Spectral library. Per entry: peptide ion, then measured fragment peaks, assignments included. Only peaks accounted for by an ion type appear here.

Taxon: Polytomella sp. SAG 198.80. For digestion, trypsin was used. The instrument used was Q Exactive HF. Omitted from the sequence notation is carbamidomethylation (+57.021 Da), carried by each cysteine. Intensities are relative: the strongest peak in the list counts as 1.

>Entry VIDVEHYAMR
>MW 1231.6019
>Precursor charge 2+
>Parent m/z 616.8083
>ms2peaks
"1020.455","1.000" y8+
"905.429","0.267" y7+
"806.359","0.350" y6+
"677.320","0.255" y5+
"567.276","0.044" y9++
"540.263","0.110" y4+
"510.736","0.049" y8++
"377.198","0.026" y3+
"339.164","0.039" y5++
"328.188","0.041" b3+
"229.117","0.039" internal ID
"201.123","0.052" internal ID-CO
"185.165","0.061" a2+
"175.119","0.089" y1+
"136.076","0.035" imm. Y
Chance of being right: 99%

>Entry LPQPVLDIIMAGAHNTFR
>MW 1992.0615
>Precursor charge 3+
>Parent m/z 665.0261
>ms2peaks
"1230.616","0.203" y11+
"1117.548","0.751" y10+
"1004.464","1.000" y9+
"873.428","0.623" y8+
"856.382","0.136" y8-NH3+
"802.387","0.716" y7+
"779.402","0.090" y14++
"763.424","0.179" b7+
"674.331","0.081" y5+
"537.285","0.134" y4+
"425.238","0.164" internal PVLD
"339.202","0.042" b3+
"175.118","0.048" y1+
Chance of being right: 99%

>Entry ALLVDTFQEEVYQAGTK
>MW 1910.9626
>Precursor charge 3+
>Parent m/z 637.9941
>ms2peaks
"1024.488","0.660" y9+
"1006.481","0.397" y9-H2O+
"895.452","0.521" y8+
"877.443","0.125" y8-H2O+
"766.407","0.498" y7+
"667.338","1.000" y6+
"504.278","0.159" y5+
"487.253","0.129" y5-NH3+
"376.218","0.248" y4+
"298.211","0.137" b3+
"185.128","0.119" b2+
"157.133","0.146" a2+
"136.076","0.077" imm. Y
"120.081","0.226" imm. F
Chance of being right: 99%